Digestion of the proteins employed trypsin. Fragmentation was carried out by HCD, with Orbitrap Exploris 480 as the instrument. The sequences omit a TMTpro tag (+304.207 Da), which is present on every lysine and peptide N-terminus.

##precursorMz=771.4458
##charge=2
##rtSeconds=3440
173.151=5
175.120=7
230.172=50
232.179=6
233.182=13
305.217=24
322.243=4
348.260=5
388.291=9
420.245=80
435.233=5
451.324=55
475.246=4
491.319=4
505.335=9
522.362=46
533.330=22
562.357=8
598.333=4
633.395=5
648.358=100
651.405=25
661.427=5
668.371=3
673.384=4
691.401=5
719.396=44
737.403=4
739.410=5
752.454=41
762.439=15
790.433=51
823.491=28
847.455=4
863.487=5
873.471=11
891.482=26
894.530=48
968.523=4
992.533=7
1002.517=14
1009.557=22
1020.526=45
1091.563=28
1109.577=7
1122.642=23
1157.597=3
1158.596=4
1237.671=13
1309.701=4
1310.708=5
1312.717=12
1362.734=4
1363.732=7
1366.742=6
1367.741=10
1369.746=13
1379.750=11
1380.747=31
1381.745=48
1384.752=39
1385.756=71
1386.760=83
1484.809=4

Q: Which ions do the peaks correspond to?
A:
451.324	y1 +K
522.362	y2 +A
651.405	y3 +E
752.454	y4 +T
823.491	y5 +A
894.530	y6 +A
1009.557	y7 +D
1122.642	y8 +I
420.245	b1 +D
533.330	b2 +I
648.358	b3 +D
719.396	b4 +A
790.433	b5 +A
891.482	b6 +T
1020.526	b7 +E
1091.563	b8 +A
633.395	y3-H2O
992.533	y7-NH3
873.471	b6-H2O
1002.517	b7-H2O
505.335	a2
691.401	a4
863.487	a6
762.439	prec-H2O²⁺
305.217	cleaved tag

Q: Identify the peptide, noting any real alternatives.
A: DIDAATEAK
How sure: very high, 99%

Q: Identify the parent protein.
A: Oxysterol-binding protein-related protein 9 (Osbpl9, A2A8Z1), residues 680 to 688.

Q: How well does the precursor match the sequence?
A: That is an error of +11.4 ppm, since the calculated m/z is 771.4370.

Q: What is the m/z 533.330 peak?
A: m/z 533.330 is assigned as b2, that is, the first 2 residues (DI), charge 1+.

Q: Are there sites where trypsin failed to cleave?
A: No site was missed.